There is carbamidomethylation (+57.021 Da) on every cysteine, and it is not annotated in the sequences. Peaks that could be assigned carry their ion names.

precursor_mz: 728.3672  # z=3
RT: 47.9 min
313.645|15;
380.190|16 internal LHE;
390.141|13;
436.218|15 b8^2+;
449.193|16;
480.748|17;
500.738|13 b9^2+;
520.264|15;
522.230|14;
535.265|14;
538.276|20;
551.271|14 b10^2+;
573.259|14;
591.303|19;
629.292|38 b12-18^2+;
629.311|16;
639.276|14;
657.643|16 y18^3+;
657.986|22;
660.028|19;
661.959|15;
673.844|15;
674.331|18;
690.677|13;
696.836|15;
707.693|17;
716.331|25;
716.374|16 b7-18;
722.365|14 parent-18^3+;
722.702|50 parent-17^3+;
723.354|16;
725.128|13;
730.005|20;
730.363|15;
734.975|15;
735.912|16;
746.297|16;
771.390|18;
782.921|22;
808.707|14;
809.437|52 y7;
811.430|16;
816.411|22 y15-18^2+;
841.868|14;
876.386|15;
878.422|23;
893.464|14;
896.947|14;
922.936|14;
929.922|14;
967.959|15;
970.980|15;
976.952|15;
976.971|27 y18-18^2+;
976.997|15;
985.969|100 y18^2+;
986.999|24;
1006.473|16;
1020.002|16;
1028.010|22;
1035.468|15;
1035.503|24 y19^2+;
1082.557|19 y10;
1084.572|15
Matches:
#1 LVSN[Ammonia-loss]HSLHETSSVFVDSLTK | 0.35
Precursor neutral mass: 2182.080 Da

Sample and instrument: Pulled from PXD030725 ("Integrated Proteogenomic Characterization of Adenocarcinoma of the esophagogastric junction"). The biological source of the sample is Homo sapiens. Proteomic and phosphoproteomic profiling of esophagogastric junction adenocarcinoma tumors and paired normal adjacent tissues from patients. The design supports tumor versus normal adjacent tissue comparisons and comparison of proteomic subtypes among tumors. The sample: material: esophagogastric junction tissue. Cleavage enzyme: trypsin. The instrument was autoflex.